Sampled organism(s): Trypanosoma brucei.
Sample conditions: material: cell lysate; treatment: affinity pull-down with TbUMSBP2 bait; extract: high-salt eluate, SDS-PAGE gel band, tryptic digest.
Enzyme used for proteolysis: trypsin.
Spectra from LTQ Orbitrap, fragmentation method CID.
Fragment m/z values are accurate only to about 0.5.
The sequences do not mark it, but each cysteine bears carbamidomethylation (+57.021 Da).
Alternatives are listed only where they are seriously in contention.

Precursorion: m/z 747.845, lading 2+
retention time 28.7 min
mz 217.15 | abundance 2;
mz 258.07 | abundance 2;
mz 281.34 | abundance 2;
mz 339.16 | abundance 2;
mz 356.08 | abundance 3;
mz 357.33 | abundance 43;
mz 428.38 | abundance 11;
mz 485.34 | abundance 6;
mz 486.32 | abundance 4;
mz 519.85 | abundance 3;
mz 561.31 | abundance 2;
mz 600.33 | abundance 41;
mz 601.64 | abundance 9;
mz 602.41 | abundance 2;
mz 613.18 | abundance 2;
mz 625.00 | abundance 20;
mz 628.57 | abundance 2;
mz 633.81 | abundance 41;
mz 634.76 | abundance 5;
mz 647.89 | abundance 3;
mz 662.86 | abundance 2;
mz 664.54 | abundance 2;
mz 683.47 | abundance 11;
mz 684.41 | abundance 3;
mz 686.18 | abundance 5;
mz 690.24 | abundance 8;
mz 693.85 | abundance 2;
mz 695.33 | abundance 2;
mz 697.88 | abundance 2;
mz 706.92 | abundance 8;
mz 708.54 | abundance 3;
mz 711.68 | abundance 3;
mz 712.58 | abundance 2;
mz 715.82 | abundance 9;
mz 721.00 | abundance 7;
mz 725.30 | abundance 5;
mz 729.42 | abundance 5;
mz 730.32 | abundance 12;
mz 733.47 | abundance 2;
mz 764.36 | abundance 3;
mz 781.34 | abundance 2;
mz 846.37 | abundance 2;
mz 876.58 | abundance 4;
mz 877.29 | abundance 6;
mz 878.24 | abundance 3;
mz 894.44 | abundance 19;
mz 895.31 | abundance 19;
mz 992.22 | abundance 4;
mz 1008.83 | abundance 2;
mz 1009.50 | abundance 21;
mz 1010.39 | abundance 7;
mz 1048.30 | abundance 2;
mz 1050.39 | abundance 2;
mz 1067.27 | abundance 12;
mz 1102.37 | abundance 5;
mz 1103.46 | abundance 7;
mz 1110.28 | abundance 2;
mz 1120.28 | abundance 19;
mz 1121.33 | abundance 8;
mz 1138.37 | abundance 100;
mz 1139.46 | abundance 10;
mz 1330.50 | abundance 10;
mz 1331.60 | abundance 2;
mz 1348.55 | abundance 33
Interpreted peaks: 428.38 = y4 | 485.34 = y5 +G | 600.33 = y6 +N[+0.9840] | 894.44 = y8 +FM[+15.9949] | 1009.50 = y9 +D | 633.81 = y11^2 +QE | 690.24 = y12^2 +L | 1067.27 = b9 | 1348.55 = b12 +APL | 729.42 = y7-H2O | 625.00 = y11-H2O^2 | 1050.39 = b9-NH3 | 1120.28 = b10-H2O | 1330.50 = b12-H2O | 357.33 = y3 or b3 | 730.32 = b6-H2O or y7-NH3 | 1138.37 = y10 or b10 | 1121.33 = b10-H2O 13C
Hits:
#1 DLQEDFM[+15.9949]N[+0.9840]GAPLK, 99%
PTMs: oxidation on M7 and deamidation on N8; Formula: C64H99N15O24S; Intensity explained: 68%; Bonds covered: 8 of 12; Observed mass: 1493.675 Da